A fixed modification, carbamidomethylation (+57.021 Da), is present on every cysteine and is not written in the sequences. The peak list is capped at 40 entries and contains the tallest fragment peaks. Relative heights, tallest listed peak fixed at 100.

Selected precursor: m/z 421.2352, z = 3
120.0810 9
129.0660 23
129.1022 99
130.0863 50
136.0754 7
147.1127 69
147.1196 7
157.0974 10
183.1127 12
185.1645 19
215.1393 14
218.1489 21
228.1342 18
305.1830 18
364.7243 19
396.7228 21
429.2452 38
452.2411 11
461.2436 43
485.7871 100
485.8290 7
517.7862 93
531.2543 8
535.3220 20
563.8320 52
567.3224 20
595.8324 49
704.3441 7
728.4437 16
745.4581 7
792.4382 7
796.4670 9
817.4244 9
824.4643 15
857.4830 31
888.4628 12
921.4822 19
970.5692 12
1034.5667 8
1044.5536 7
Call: AGVIEM(ox)RALSAK
Certainty: confident
Modifications: oxidation on M6 | Chemical formula: C53H96N16O17S | Monoisotopic mass: 1260.6860 Da | Mass error: -1.8 ppm | Source protein: Uncharacterized protein LOC113496134 (LOC113496134, A0A7E5VRY9) | Location: 747-758 | Organism: Trichoplusia ni | Neutral mass: 1260.684 Da | Residues whose order the peaks leave open: M6-L9
Interpreted peaks:
129.0660 b2
129.1022 y1-H2O
130.0863 y1-NH3
147.1127 y1
157.0974 GV internal
218.1489 y2
228.1342 b3
305.1830 y3
364.7243 y7-CH4SO 2+
396.7228 y7 2+
429.2452 y8-CH4SO 2+
452.2411 y8-H2O 2+
461.2436 y8 2+
485.7871 y9-CH4SO 2+
517.7862 y9 2+
535.3220 y10-CH4SO 2+
563.8320 y11-CH4SO 2+
567.3224 y10 2+
595.8324 y11 2+
728.4437 y7-CH4SO
792.4382 y7
857.4830 y8-CH4SO
921.4822 y8
970.5692 y9-CH4SO
1034.5667 y9
1044.5536 b10

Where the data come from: Taxonomy: Trichoplusia ni. The digestion used trypsin. Fragment spectra were generated by HCD and measured on Orbitrap Exploris 480.